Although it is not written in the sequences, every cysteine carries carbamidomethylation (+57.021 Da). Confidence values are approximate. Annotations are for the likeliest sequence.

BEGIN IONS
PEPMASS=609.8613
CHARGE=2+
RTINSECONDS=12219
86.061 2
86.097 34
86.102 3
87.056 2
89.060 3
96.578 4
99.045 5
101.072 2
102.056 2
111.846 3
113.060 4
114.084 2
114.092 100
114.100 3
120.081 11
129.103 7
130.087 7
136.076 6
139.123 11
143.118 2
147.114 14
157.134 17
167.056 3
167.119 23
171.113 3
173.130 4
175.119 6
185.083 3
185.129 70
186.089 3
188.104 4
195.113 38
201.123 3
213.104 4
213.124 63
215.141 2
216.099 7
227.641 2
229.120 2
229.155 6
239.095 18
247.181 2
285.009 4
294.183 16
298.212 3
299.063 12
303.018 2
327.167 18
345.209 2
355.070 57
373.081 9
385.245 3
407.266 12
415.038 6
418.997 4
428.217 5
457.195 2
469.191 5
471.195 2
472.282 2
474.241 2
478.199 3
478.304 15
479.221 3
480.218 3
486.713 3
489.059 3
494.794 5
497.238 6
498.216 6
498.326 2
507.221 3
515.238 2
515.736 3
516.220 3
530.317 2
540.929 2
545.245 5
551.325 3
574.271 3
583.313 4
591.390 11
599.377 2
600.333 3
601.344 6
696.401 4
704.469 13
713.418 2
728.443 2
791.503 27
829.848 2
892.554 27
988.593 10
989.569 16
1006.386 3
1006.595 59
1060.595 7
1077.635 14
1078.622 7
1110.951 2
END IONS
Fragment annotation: L/I immonium = 86.097, N immonium = 87.056, a1 = 114.092, F immonium = 120.081, y1-H2O = 129.103, y1-NH3 = 130.087, y1 = 147.114, SL-CO internal = 173.130, a2 = 185.129, AN internal = 186.089, NT-CO internal = 188.104, b2-H2O = 195.113, SL internal = 201.123, b2 = 213.124, NT internal = 216.099, y2 = 294.183, LIA internal = 298.212, b3 = 327.167, SLIA internal = 385.245, y3 = 407.266, b4 = 428.217, y4 = 478.304, y9-H2O 2+ = 494.794, b5-H2O = 497.238, b5-NH3 = 498.216, y10-H2O 2+ = 530.317, y5 = 591.390, p-NH3 2+ = 601.344, y6 = 704.469, y7 = 791.503, y8 = 892.554, y9-H2O = 988.593, y9-NH3 = 989.569, y9 = 1006.595, y10-NH3 = 1060.595, y10 = 1077.635
Rank 1: [+42.0106]-VANTSLIALFK (confidence 80%)

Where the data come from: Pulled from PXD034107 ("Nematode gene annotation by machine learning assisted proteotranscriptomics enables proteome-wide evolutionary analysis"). Derived from Caenorhabditis elegans. Recorded for this sample: fraction: gel slice 7. Proteins were cut into peptides with trypsin. The spectra come from Q Exactive, and fragmentation was by HCD.